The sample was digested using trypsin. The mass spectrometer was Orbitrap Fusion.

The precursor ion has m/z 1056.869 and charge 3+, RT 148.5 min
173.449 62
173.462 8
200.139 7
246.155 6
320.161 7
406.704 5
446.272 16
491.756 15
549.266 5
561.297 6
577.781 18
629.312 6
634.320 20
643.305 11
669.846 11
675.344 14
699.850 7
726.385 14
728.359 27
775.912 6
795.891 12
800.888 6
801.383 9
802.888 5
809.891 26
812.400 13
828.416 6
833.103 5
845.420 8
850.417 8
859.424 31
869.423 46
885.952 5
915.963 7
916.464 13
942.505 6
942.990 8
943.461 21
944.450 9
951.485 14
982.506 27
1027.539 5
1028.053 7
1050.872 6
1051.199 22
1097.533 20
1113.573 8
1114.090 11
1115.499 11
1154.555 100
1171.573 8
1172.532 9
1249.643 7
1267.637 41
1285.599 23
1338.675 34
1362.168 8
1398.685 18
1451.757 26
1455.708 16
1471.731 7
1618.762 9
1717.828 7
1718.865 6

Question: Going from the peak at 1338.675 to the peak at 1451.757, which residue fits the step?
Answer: They sit 113.082 apart, and that matches leucine or isoleucine (L/I) (residue mass 113.084).

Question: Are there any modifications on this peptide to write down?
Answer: Yes, it has deamidation on N8.

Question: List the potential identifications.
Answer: NIDTIDRN[Deamidated]GDGIIGYVLAIGDIGHNDSIAR (prob. 0.95)

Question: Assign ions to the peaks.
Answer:
200.139  a2
246.155  y2
320.161  internal-GYV
406.704  y7 2+
446.272  y4
491.756  y9 2+
549.266  y10 2+
561.297  y5
577.781  y11 2+
634.320  y12 2+
643.305  b12 2+
669.846  y13 2+
675.344  y6
699.850  b13 2+
726.385  y14 2+
728.359  b14 2+
775.912  y15 2+
800.888  b15-H2O 2+
801.383  b15-NH3 2+
809.891  b15 2+
812.400  y7
828.416  b7
850.417  b16-H2O 2+
859.424  b16 2+
869.423  y8
885.952  y17 2+
915.963  b17 2+
916.464  b17 2+ isotope
942.505  y18 2+
951.485  b18 2+
982.506  y9
1050.872  precursor-H2O 3+
1051.199  precursor-NH3 3+
1097.533  y10
1113.573  y22 2+
1115.499  b10
1154.555  y11
1172.532  b11
1249.643  y12-H2O
1267.637  y12
1285.599  b12
1338.675  y13
1362.168  b26 2+
1398.685  b13
1451.757  y14
1455.708  b14
1618.762  b15
1717.828  b16

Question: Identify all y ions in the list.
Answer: y2, y4, y5, y6, y7, y8, y9, y10, y11, y12, y13, y14, y15, y17, y18 and y22.

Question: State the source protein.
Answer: Substrate-binding domain-containing protein (WMQ36_30060, A0ABV1DFR0, Enterocloster hominis), residues 118 to 147.

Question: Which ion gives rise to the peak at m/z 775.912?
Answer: The ion y15 2+ gives the peak at m/z 775.912; it corresponds to the last 15 residues (VLAIGDIGHNDSIAR), charge 2+.

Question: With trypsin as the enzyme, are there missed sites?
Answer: missed=1; after R7.